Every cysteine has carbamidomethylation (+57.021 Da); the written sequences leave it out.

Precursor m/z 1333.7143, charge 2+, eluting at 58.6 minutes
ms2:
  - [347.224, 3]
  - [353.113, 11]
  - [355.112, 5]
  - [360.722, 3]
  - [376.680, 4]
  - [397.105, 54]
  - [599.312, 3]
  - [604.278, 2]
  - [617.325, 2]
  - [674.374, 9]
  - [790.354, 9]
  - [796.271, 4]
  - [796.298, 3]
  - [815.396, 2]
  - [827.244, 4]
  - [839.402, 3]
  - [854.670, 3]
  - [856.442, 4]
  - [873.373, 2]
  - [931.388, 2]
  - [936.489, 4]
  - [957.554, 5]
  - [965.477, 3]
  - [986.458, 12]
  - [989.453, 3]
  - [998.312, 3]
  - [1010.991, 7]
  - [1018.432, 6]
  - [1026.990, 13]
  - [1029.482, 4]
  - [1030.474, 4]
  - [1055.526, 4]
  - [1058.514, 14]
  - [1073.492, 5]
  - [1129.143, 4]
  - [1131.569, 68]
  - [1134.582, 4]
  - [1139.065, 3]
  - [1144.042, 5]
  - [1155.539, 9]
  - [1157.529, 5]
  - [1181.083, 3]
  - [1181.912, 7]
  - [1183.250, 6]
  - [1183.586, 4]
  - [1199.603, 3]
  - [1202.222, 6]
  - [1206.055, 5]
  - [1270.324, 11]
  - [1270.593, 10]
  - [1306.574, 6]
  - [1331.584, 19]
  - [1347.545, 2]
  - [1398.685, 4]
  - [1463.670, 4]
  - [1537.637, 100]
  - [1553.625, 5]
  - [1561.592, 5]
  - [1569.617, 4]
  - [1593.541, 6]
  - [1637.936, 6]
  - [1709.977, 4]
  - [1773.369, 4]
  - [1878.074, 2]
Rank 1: VAGSSTSAEPAAPASLGLAAGPTILETVK (toss-up)
Observed mass: 2665.414 Da
Fragment annotation:
347.224 → y(3)
790.354 → b(9)
957.554 → y(9)
1029.482 → b(12)
1637.936 → y(17)

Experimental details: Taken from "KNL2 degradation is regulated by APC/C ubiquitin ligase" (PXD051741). Organism: Arabidopsis thaliana. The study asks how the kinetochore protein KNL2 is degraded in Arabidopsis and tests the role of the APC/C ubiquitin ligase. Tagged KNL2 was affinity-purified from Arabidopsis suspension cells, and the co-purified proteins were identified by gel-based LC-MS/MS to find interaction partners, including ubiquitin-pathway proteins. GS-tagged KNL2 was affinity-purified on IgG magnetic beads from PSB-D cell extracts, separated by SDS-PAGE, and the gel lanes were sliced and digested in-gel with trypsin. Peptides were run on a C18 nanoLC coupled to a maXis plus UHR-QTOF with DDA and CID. Sample conditions: extract: IgG bead affinity purification, in-gel tryptic digest. Proteins were cut into peptides with trypsin. Which instrument? maXis.